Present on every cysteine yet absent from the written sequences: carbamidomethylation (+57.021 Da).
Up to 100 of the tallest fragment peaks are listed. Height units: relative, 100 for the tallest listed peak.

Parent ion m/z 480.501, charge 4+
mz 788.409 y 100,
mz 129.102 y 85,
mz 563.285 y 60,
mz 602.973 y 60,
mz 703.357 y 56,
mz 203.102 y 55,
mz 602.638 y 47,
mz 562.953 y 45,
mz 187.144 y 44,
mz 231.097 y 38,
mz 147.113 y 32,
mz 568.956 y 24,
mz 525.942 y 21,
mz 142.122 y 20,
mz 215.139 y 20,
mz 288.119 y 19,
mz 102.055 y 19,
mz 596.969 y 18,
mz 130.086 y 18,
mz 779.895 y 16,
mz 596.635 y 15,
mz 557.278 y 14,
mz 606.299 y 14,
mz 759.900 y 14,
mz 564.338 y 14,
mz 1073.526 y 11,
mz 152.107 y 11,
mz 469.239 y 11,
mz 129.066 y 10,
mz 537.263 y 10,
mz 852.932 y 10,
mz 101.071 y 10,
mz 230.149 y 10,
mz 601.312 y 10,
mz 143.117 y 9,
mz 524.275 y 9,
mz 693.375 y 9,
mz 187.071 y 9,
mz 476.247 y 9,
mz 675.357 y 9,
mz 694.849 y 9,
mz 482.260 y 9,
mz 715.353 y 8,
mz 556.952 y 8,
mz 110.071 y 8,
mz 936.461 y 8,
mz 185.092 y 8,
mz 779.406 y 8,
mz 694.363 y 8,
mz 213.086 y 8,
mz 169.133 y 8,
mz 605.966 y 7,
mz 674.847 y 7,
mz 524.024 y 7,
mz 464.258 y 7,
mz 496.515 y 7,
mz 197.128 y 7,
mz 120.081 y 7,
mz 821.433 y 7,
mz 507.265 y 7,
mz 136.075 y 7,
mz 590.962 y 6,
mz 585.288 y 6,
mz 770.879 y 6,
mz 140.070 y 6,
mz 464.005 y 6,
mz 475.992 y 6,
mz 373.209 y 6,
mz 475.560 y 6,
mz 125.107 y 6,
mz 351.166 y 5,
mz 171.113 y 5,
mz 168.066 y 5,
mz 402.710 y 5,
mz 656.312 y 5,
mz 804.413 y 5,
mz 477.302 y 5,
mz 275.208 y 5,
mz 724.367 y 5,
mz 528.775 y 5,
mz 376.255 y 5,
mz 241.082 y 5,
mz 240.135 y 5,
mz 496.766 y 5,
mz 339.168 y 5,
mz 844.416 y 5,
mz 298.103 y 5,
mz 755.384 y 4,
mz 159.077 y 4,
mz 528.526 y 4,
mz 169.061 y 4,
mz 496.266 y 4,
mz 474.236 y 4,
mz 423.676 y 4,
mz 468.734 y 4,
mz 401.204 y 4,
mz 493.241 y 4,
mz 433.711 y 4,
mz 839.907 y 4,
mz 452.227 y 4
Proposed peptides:
* LTEGLGFKHDQESTTKK 99%
Backbone bonds with an ion: 16 of 16 | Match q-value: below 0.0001 | Observed mass: 1917.975 Da | Order not fixed by the main ion series: none
Fragment annotation:
- y14^2+, 788.409
- y1-H2O, 129.102
- y16^3+ 13C, 602.973
- y12^2+, 703.357
- int TT, 203.102
- y16^3+, 602.638
- a2, 187.144
- int TE, 231.097
- y1, 147.113
- y15^3+, 568.956
- y14^3+, 525.942
- b2, 215.139
- int TEG, 288.119
- imm. E, 102.055
- y1-NH3, 130.086
- y14-NH3^2+, 779.895
- y13^2+, 759.900
- y5, 564.338
- y9, 1073.526
- y12^3+, 469.239
- y9^2+, 537.263
- y15^2+, 852.932
- imm. Q, 101.071
- y4-H2O^2+, 230.149
- y10^2+, 601.312
- int GL-CO, 143.117
- y6, 693.375
- int EG, 187.071
- parent-NH3^4+, 476.247
- y12-NH3^2+, 694.849
- imm. H, 110.071
- y8, 936.461
- int TT-H2O, 185.092
- y14-H2O^2+, 779.406
- int TE-H2O, 213.086
- y11^2+, 674.847
- b2-H2O, 197.128
- imm. F, 120.081
- y7, 821.433
- a4, 373.209
- int GL, 171.113
- y7-NH3^2+, 402.710
- y7-NH3, 804.413
- y4, 477.302
- y2, 275.208
- y3, 376.255
- y15-NH3^2+, 844.416
- int EG-CO, 159.077
- int EG-H2O, 169.061
- y8^2+, 468.734
- b4, 401.204
- y16^4+, 452.227

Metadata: The sample: material: tempeh; extract: SDS lysate, S-Trap tryptic peptides. Peptides were generated by digestion with trypsin. The instrument was Orbitrap Exploris 480, and the fragmentation method was HCD.